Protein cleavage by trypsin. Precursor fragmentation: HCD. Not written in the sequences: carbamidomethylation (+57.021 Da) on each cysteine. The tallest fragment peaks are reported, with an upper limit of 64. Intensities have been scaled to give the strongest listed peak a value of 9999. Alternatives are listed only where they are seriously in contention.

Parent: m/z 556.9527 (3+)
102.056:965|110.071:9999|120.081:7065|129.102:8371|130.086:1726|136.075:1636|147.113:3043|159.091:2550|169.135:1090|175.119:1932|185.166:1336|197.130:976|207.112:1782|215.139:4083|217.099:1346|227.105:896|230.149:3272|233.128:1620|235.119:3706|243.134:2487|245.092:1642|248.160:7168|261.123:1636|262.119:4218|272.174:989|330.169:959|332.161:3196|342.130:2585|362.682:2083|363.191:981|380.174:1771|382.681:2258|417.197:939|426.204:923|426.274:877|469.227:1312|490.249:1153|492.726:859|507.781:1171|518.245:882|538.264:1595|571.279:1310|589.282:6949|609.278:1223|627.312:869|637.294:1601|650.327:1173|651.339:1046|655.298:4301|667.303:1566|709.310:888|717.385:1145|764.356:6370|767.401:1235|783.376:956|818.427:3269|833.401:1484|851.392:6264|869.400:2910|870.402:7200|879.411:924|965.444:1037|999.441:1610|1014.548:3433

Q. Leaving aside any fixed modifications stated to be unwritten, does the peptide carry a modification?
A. None.

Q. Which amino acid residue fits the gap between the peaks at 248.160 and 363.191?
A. The match is aspartate (D): gap 115.031, residue mass 115.027.

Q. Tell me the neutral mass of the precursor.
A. It comes to 1667.836 Da, via (m/z − 1.00728) × 3.

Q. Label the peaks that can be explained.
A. 110.07 imm. H | 129.10 y1-H2O | 248.16 y2 | 589.28 y5 | 655.30 b5 | 235.12 b2 | 1014.55 y9 | 230.15 y2-H2O | 818.43 y7 | 332.16 int PYA | 147.11 y1 | 342.13 int PED | 159.09 imm. W | 380.17 b3-H2O | 130.09 y1-NH3 | 136.08 imm. Y | 637.29 b5-H2O | 833.40 b7-H2O | 469.23 b4 | 571.28 y5-H2O | 507.78 y9 2+ | 717.39 y6 | 363.19 y3 | 102.06 imm. E | 426.27 int PVTK

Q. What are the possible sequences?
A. HPYAWPVTKPEDTK
Conf.: 99%
Competing matches: -

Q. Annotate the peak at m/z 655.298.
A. Peak at m/z 655.298, assigned b5: the first 5 residues (HPYAW), charge 1+.